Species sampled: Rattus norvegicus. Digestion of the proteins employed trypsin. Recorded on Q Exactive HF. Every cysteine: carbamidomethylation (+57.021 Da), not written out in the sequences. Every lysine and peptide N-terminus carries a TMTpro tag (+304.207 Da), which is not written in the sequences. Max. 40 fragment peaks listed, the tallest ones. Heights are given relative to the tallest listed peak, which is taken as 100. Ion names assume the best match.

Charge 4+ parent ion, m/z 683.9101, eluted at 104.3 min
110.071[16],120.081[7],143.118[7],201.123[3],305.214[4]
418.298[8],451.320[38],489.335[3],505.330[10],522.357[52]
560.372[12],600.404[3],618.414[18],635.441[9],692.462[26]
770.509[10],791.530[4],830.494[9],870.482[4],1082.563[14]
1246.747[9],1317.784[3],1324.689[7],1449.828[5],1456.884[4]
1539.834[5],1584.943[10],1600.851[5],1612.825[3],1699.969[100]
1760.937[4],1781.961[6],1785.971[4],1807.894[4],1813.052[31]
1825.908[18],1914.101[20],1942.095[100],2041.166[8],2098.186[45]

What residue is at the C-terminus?
K = lysine.

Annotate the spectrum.
| m/z | ion |
|---|---|
| 120.081 | F immonium |
| 201.123 | int(SI) |
| 305.214 | cleaved tag |
| 418.298 | b1 |
| 451.320 | y1 |
| 505.330 | b2 |
| 522.357 | y2 |
| 600.404 | b3-H2O |
| 618.414 | b3 |
| 635.441 | y3 |
| 692.462 | y4 |
| 791.530 | y5 |
| 830.494 | b5 |
| 1246.747 | b8 |
| 1456.884 | b10 |
| 1584.943 | b11 |
| 1699.969 | b12 |
| 1813.052 | b13 |
| 1914.101 | a14 |
| 1942.095 | b14 |
| 2041.166 | b15 |
| 2098.186 | b16 |

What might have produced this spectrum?
LSIPDFLRPLQDLEVGLAK - 0.99

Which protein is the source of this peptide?
Striated muscle-specific serine/threonine-protein kinase (Speg, Q63638), residues 1190 to 1208.

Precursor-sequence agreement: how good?
The expected m/z is 683.9106, making the error -0.7 ppm.

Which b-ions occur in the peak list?
b1, b2, b3, b5, b8, b10, b11, b12, b13, b14, b15 and b16.

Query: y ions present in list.
y1, y2, y3, y4 and y5.